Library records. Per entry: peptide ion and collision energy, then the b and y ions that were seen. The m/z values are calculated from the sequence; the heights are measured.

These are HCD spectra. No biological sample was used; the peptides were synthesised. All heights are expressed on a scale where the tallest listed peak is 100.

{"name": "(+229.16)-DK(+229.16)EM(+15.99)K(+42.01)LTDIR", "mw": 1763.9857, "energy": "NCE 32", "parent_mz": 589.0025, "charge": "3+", "peak_list": [[288.203, 100, "y2"], [739.402, 39, "b8^2"], [175.119, 8, "y1"], [345.197, 4, "b1"], [416.252, 4, "b3^2"], [574.823, 3, "b5^2"], [631.365, 3, "b6^2"], [617.362, 2, "y5"], [681.889, 1, "b7^2"]]}

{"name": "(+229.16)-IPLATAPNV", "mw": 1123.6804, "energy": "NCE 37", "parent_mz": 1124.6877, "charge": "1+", "peak_list": [[343.254, 100, "b1"], [624.428, 26, "b4"], [329.182, 25, "y3"], [725.476, 24, "b5"], [553.391, 21, "b3"], [440.307, 12, "b2"], [796.513, 7, "b6"], [232.129, 5, "y2"], [400.219, 4, "y4"], [782.441, 1, "y8"]]}

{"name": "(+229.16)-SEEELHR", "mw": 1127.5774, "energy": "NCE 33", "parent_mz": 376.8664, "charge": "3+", "peak_list": [[312.178, 100, "y2"], [175.119, 79, "y1"], [446.245, 74, "b2"], [425.262, 57, "y3"], [575.287, 55, "b3"], [704.330, 43, "b4"], [317.202, 32, "b1"], [156.593, 27, "y2^2"], [213.135, 16, "y3^2"], [554.305, 13, "y4"]]}

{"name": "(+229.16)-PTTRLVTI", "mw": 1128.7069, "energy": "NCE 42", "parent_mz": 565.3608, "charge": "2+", "peak_list": [[399.755, 100, "b5^2"], [233.150, 61, "y2"], [798.503, 61, "b5"], [343.213, 59, "b4^2"], [449.290, 53, "b6^2"], [132.102, 30, "y1"], [685.419, 21, "b4"], [499.813, 16, "b7^2"], [897.572, 13, "b6"], [529.318, 6, "b3"], [301.205, 5, "y5^2"], [998.620, 4, "b7"], [702.451, 3, "y6"]]}

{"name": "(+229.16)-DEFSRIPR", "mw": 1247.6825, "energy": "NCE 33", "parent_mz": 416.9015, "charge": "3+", "peak_list": [[452.754, 100, "y7^2"], [474.240, 88, "b2"], [432.724, 82, "b5^2"], [388.232, 80, "y6^2"], [272.172, 67, "y2"], [345.197, 61, "b1"], [175.119, 41, "y1"], [385.256, 41, "y3"], [489.266, 20, "b6^2"], [621.308, 20, "b3"], [537.793, 11, "b7^2"], [314.698, 7, "y5^2"], [708.340, 7, "b4"], [271.182, 5, "y4^2"], [136.589, 4, "y2^2"], [193.132, 3, "y3^2"]]}

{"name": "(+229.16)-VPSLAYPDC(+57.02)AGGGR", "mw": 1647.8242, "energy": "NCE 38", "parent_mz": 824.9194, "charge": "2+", "peak_list": [[329.239, 100, "b1"], [577.251, 50, "y6"], [1320.600, 32, "y13"], [789.331, 14, "y8"], [175.119, 9, "y1"], [697.445, 9, "b5"], [346.183, 6, "y4"], [417.220, 6, "y5"], [626.407, 6, "b4"], [513.323, 5, "b3"], [860.508, 5, "b6"], [952.394, 5, "y9"], [1023.431, 5, "y10"], [289.162, 3, "y3"], [232.140, 2, "y2"], [395.169, 2, "y8^2"], [426.291, 2, "b2"], [692.278, 2, "y7"], [1072.588, 2, "b8"], [1136.515, 2, "y11"], [1223.547, 2, "y12"]]}

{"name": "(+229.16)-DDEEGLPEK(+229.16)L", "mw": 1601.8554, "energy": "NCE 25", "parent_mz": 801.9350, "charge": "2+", "peak_list": [[715.455, 100, "y4"], [888.415, 94, "b6"], [736.388, 82, "b9^2"], [460.224, 71, "b2"], [718.309, 41, "b4"], [489.360, 35, "y2"], [1143.646, 35, "y8"], [345.197, 29, "b1"], [1114.510, 29, "b8"], [589.267, 24, "b3"], [885.561, 24, "y6"], [775.331, 18, "b5"], [1014.603, 18, "y7"], [828.539, 12, "y5"], [1258.673, 6, "y9"]]}

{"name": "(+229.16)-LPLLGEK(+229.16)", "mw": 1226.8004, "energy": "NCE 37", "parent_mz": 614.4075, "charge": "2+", "peak_list": [[885.561, 100, "y6"], [343.254, 81, "b1"], [562.340, 33, "y3"], [675.424, 25, "y4"], [376.276, 19, "y1"], [553.391, 9, "b3"], [788.508, 9, "y5"], [505.318, 7, "y2"], [666.475, 7, "b4"], [443.284, 5, "y6^2"], [440.307, 4, "b2"], [723.497, 3, "b5"], [852.539, 3, "b6"]]}

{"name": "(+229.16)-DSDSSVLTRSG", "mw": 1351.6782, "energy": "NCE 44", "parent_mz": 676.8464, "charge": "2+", "peak_list": [[721.320, 100, "b5"], [547.256, 66, "b3"], [806.437, 60, "y8"], [345.197, 44, "b1"], [820.389, 44, "b6"], [634.288, 31, "b4"], [1008.496, 29, "y10"], [319.172, 18, "y3"], [420.220, 15, "y4"], [432.229, 13, "b2"], [533.304, 11, "y5"], [933.473, 11, "b7"], [163.071, 10, "y2"], [719.405, 7, "y7"], [595.814, 6, "b9^2"], [632.373, 6, "y6"], [921.464, 4, "y9"], [1034.520, 2, "b8"], [639.330, 1, "b10^2"]]}

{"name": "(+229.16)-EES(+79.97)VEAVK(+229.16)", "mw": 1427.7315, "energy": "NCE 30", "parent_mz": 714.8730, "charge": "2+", "peak_list": [[376.276, 100, "y1"], [774.492, 52, "y5"], [488.255, 48, "b2"], [359.213, 47, "b1"], [546.381, 45, "y3"], [475.344, 33, "y2"], [1053.470, 27, "b7"], [883.365, 19, "b5"], [954.402, 15, "b6"], [941.491, 10, "y6"]]}

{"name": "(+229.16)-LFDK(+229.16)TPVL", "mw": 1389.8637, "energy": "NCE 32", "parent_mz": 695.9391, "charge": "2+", "peak_list": [[630.392, 100, "b7^2"], [532.331, 69, "b5^2"], [605.350, 57, "b3"], [786.529, 39, "y5"], [343.254, 30, "b1"], [1048.624, 20, "y7"], [481.807, 17, "b4^2"], [490.323, 12, "b2"], [328.223, 11, "y3"], [901.556, 8, "y6"], [1063.655, 7, "b5"], [580.858, 6, "b6^2"], [231.170, 4, "y2"], [429.271, 3, "y4"], [962.608, 3, "b4"]]}

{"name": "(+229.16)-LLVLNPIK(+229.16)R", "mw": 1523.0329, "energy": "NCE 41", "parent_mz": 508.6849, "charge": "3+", "peak_list": [[555.407, 100, "b3"], [456.338, 95, "b2"], [343.254, 53, "b1"], [175.119, 52, "y1"], [668.491, 44, "b4"], [782.534, 42, "b5"], [591.400, 35, "y8^2"], [969.641, 25, "y6"], [742.514, 24, "y4"], [534.858, 19, "y7^2"], [856.557, 19, "y5"], [371.760, 18, "y4^2"], [675.468, 15, "b8^2"], [485.324, 14, "y6^2"], [1068.709, 13, "y7"], [1181.793, 13, "y8"], [428.782, 3, "y5^2"], [532.377, 3, "y2"], [645.461, 3, "y3"], [992.671, 3, "b7"]]}